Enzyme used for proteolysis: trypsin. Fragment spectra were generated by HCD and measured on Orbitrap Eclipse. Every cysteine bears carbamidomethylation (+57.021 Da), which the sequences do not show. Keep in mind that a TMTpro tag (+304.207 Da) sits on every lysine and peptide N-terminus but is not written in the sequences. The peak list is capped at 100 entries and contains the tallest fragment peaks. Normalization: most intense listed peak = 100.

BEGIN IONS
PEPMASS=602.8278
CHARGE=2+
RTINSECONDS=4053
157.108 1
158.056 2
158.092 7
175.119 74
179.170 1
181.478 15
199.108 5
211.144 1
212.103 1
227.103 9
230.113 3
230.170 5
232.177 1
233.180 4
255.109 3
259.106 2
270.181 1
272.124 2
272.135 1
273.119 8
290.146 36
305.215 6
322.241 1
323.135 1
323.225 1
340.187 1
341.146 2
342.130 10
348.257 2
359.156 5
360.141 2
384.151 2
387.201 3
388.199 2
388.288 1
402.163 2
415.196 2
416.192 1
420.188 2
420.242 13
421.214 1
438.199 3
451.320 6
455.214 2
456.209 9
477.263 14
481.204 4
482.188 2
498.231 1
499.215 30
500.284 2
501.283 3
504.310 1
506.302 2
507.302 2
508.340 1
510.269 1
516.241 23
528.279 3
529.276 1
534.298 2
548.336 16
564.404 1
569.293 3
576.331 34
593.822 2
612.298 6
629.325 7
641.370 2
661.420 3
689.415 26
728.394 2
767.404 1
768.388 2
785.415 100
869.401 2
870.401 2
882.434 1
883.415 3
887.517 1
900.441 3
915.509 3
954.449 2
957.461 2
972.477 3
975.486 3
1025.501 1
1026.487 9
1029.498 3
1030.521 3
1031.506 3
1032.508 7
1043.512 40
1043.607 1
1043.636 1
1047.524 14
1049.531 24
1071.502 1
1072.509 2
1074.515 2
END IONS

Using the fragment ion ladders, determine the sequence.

The precursor is at m/z 602.8278, its charge is 2+, and its neutral mass is 1203.641 Da.

y series, reading in from the C-terminus, initial value water plus a proton (19.018):
y1 175.119: +156.101 = R
y2 290.146: +115.027 = D
y4 516.241: +226.095 = a gap that could be E + P
y5 629.325: +113.084 = L/I
y6 728.394: +99.069 = V
y7 785.415: +57.021 = G
Subtract the last y ion from the whole peptide (MH+): 419.23 = D with the terminal +304.21

For the b series, read from the N-terminus and start from a proton (1.007):
b1 420.242: +419.235 = D with the terminal +304.21
b2 477.263: +57.021 = G
b3 576.331: +99.068 = V
b4 689.415: +113.084 = L/I
b6 915.509: +226.094 = a gap that could be E + P
The gap from the last b ion to the whole peptide (MH+, less water) is 271.13, which corresponds to a gap that could be D + R

These singly charged ions give only part of the sequence: DGVL(226.094 Da)DR. I and L are not distinguished.

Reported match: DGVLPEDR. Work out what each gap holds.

226.094: PE, 226.095 by calculation
Its calculated mass is 1203.642 Da, and the precursor gives 1203.641.

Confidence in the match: secure, 99%
Fragment ions:
| m/z | ion |
|---|---|
| 157.108 | y1-H2O |
| 158.092 | y1-NH3 |
| 175.119 | y1 |
| 199.108 | internal-PE-CO |
| 211.144 | internal-LP |
| 227.103 | internal-PE |
| 270.181 | internal-GVL |
| 272.135 | y2-H2O |
| 273.119 | y2-NH3 |
| 290.146 | y2 |
| 305.215 | whole tag |
| 340.187 | internal-LPE |
| 342.130 | internal-PED |
| 402.163 | y3-NH3 |
| 420.242 | b1 |
| 455.214 | internal-LPED |
| 477.263 | b2 |
| 498.231 | y4-H2O |
| 499.215 | y4-NH3 |
| 516.241 | y4 |
| 548.336 | a3 |
| 576.331 | b3 |
| 593.822 | precursor-H2O++ |
| 612.298 | y5-NH3 |
| 629.325 | y5 |
| 661.420 | a4 |
| 689.415 | b4 |
| 728.394 | y6 |
| 767.404 | y7-H2O |
| 768.388 | y7-NH3 |
| 785.415 | y7 |
| 887.517 | a6 |
| 915.509 | b6 |